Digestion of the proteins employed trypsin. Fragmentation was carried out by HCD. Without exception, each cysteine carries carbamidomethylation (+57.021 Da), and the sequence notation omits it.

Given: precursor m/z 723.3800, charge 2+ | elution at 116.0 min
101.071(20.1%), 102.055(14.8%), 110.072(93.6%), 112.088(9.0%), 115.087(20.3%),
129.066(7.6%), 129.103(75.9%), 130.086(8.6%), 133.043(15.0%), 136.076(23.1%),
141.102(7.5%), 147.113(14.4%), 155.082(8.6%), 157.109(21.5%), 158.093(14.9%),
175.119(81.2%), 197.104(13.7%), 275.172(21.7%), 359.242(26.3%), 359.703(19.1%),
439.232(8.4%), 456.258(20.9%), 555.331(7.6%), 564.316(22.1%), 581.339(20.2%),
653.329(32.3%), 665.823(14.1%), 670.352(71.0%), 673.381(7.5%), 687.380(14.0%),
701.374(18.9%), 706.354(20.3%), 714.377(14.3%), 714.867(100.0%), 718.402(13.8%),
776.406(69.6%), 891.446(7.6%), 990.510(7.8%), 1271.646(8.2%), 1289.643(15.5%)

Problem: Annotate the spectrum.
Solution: 175.12 is y(1), 359.24 is y(3), 776.41 is y(6), 891.45 is y(7), 990.51 is y(8), 1289.64 is y(11), 456.26 is b(4), 555.33 is b(5), 670.35 is b(6), 1271.65 is b(11), 157.11 is y(1)-H2O, 158.09 is y(1)-NH3, 197.10 is b(2)-NH3, 439.23 is b(4)-NH3, 653.33 is b(6)-NH3, 714.38 is precursor-H2O++, 714.87 is precursor-NH3++, 102.06 is immonium E, 112.09 is immonium R-NH3, 133.04 is immonium C(cam)

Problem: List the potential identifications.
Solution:
1) RGLEVN(deam)KCEIAR | 99%

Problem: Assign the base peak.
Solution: m/z: 714.867 | Ion: precursor-NH3++ | Description: the whole peptide after loss of ammonia

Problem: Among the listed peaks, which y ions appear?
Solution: y1, y3, y6, y7, y8 and y11.

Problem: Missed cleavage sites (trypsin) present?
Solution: The peptide has 2, after R1 and K7.

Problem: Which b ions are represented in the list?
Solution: b4, b5, b6 and b11.